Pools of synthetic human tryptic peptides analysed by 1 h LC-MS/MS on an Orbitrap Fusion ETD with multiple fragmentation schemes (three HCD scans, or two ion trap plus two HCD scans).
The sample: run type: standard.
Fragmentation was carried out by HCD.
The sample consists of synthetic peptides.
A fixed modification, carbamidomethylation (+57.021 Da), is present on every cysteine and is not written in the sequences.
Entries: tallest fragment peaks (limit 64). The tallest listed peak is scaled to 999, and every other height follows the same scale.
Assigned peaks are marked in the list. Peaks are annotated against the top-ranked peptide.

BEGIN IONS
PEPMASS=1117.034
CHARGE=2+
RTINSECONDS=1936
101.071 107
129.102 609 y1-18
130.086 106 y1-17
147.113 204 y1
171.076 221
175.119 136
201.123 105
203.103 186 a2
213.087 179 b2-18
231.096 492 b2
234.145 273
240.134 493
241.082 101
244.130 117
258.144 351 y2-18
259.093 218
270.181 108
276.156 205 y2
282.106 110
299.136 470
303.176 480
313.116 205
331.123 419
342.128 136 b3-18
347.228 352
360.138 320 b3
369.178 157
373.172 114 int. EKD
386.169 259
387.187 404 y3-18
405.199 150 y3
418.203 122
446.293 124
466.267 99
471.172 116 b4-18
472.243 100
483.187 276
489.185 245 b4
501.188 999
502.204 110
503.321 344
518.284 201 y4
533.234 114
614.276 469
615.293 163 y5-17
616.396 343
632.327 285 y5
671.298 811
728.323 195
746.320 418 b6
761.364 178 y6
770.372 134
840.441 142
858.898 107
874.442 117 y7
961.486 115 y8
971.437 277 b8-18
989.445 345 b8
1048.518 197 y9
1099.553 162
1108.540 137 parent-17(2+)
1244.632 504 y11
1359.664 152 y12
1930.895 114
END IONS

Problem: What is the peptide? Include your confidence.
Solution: TEEEKEKDPVSSLENLEEK (0.99)

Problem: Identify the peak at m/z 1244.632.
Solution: m/z 1244.632 = y11; the last 11 residues (PVSSLENLEEK), charge 1+.

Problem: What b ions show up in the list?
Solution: b2, b3, b4, b6 and b8.